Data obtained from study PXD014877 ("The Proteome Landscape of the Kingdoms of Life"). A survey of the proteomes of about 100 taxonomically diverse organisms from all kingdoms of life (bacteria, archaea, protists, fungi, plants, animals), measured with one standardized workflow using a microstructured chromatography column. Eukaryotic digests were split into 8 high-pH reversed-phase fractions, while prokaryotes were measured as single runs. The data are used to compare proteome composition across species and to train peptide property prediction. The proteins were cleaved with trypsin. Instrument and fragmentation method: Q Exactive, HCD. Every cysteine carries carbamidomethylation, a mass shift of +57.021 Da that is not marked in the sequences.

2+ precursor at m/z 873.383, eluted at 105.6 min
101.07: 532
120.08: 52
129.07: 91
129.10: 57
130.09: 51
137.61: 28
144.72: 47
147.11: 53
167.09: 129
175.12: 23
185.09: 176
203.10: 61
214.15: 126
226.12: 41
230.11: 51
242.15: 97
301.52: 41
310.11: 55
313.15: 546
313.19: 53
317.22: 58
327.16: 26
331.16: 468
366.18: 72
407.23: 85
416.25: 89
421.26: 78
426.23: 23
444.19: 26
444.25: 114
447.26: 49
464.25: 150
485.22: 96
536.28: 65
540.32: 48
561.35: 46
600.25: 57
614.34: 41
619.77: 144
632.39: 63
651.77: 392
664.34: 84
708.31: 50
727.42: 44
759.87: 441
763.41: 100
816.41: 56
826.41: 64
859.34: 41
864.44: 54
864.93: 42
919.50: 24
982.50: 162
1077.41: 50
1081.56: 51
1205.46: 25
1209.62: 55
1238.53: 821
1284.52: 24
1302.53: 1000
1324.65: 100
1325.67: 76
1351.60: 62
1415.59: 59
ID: TTQIPQW(+31.99)CVDYM(+15.99)R
Probability: 90%
Modified residues: dioxidation on W7 and oxidation on M12
Formula: C74H112N20O25S2
Monoisotopic mass: 1744.7549 Da
Ion assignments:
y9: 1302.53
y9-CH4SO: 1238.53
b3-H2O: 313.15
imm Q: 101.07
b3: 331.16
y9++: 651.77
b2-H2O: 185.09
y9-CH4SO++: 619.77
int. QI-CO: 214.15
b4: 444.25
int. QI: 242.15
y3: 485.22
a4: 416.25
y10-CH4SO: 1351.60
b2: 203.10
y4: 600.25
int. TQ: 230.11
y7: 1077.41
y10++: 708.31
y6: 859.34
int. PQ: 226.12
int. PQW(+31.99): 444.19
y9-H2O: 1284.52
b4-H2O: 426.23
y1: 175.12